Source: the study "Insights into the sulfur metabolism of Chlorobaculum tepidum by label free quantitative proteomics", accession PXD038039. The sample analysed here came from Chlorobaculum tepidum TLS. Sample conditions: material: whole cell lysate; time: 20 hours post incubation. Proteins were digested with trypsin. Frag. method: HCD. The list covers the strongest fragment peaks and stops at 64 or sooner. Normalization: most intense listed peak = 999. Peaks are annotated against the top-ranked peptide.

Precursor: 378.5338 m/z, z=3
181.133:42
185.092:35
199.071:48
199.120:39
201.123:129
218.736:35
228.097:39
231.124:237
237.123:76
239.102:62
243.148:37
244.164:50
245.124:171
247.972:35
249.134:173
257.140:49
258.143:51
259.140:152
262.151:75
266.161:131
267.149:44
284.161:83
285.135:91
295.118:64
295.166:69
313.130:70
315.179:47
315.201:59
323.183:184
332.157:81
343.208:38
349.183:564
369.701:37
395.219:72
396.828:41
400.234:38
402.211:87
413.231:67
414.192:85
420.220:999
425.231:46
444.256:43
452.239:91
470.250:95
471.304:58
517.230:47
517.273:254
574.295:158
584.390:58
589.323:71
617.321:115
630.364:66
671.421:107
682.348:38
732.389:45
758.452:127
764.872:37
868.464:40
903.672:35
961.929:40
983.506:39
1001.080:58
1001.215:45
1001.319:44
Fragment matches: y4 (420.22), y3 (349.18), y5 (517.27), b2-NH3 (249.13), y2-NH3 (245.12), y6 (574.30), y5++ (259.14), b2 (266.16), b5 (617.32), internal HF (285.14), y4-H2O (402.21), y3-NH3 (332.16), y2 (262.15), b3-H2O (395.22), a5 (589.32), b3 (413.23), internal HF-CO (257.14)
Call: KHFFGPASSR, firm, 99%
Formula: C52H76N16O13; Error: +1.6 ppm; Intensity explained: 53%; Bonds covered: 7 of 9; Source protein: Phosphomethylpyrimidine synthase (thiC, Q8KCH9); Protein's organism: Chlorobaculum tepidum